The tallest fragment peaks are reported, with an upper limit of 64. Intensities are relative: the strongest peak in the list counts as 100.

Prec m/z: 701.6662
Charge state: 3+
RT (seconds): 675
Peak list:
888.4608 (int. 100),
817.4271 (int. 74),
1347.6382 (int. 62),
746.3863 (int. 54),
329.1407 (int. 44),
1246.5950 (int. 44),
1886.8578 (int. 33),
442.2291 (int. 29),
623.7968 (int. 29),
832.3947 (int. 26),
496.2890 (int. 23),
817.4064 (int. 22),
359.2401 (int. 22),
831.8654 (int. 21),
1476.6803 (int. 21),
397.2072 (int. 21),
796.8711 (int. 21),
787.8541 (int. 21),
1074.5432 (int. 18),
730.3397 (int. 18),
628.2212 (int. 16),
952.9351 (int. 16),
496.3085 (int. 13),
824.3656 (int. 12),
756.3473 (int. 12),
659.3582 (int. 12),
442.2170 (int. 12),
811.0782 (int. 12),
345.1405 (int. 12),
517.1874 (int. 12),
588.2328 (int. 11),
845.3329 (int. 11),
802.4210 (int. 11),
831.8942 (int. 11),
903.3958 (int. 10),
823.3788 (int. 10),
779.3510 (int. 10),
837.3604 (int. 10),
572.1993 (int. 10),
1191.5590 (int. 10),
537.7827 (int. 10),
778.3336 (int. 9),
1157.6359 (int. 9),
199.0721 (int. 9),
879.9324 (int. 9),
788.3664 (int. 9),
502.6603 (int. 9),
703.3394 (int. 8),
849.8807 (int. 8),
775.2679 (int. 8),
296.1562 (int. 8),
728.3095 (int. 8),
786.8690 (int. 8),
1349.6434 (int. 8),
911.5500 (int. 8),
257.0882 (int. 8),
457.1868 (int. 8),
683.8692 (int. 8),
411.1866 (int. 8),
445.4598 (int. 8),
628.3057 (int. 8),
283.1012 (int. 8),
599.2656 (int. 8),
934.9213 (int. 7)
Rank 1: [Carbamidomethyl]-AAEIANETGDWAASYHLAR (medium, 70%) or another sequence or form (very low, 30%)
Observed mass: 2101.977 Da
Annotation:
359.2401 → y3 +LAR
659.3582 → y5 +YH
746.3863 → y6 +S
817.4271 → y7 +A
888.4608 → y8 +A
1074.5432 → y9 +W
537.7827 → y9^2+
1246.5950 → y11 +GD
623.7968 → y11^2+
1347.6382 → y12 +T
1476.6803 → y13 +E
329.1407 → b3 +[Carbamidomethyl]-AAE
442.2291 → b4 +I
756.3473 → b7 +ANE
730.3397 → y13-NH3^2+
786.8690 → y14-H2O^2+
1886.8578 → y17-NH3
345.1405 → NET internal

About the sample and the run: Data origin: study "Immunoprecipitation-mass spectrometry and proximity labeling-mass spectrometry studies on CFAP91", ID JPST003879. Sample origin: Mus musculus. The sample: method: nanoLC-MS/MS, timsTOF Pro. Digestion: trypsin.